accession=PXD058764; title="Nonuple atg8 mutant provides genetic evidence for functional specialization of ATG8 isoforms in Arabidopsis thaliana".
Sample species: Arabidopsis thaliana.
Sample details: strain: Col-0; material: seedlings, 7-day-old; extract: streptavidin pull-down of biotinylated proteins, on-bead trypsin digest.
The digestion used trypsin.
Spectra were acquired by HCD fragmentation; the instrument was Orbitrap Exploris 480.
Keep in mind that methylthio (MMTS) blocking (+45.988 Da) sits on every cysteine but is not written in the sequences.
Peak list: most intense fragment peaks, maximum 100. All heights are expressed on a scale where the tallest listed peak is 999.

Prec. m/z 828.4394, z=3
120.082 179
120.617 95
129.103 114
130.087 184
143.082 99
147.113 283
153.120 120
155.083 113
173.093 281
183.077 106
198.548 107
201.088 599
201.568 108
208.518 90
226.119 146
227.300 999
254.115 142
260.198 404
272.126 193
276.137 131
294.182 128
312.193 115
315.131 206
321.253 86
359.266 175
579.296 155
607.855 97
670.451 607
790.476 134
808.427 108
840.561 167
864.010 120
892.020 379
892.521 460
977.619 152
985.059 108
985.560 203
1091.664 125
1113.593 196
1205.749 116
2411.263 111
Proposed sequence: EAAENWGFFQVINHGIPLTVLK, 99%
PTMs: none
Elemental formula: C117H175N29O31
Calculated monoisotopic mass: 2482.3009 Da
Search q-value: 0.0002
Protein match: 1-aminocyclopropane-1-carboxylate oxidase homolog 9 (At5g43440, Q9LSW7)
Organism: Arabidopsis thaliana
Measured neutral mass: 2482.296 Da
Stretches of unproven order: E1-A2, E4-N5, G7-I12, G15-I16, P17-T19
Interpreted peaks: immonium F at 120.082; y1-H2O at 129.103; y1-NH3 at 130.087; internal-AA at 143.082; y1 at 147.113; a2 at 173.093; b2-H2O at 183.077; b2 at 201.088; b3-H2O at 254.115; y2 at 260.198; b3 at 272.126; internal-FQ at 276.137; internal-PLT-H2O at 294.182; internal-PLT at 312.193; internal-AEN at 315.131; y3 at 359.266; y6 at 670.451; y8 at 840.561; y16²⁺ at 892.020; y16²⁺ M+1 at 892.521; y9 at 977.619; y17²⁺ at 985.059; y17²⁺ M+1 at 985.560; y10 at 1091.664